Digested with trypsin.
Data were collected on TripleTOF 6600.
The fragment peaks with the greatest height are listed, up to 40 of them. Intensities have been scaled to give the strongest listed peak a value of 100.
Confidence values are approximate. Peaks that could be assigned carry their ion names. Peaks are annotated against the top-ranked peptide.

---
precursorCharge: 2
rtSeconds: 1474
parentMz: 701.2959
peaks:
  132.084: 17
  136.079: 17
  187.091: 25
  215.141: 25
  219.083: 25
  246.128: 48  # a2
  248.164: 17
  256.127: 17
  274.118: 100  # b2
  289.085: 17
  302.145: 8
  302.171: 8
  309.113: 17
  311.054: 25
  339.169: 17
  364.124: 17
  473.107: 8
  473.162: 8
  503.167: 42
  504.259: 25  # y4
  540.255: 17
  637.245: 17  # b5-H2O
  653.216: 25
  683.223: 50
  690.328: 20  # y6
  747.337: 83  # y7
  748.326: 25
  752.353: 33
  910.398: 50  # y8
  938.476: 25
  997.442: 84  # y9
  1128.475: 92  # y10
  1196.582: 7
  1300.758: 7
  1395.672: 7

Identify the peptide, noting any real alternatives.
- SWMSYGGETNNR (0.99)

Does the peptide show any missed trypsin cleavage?
Zero.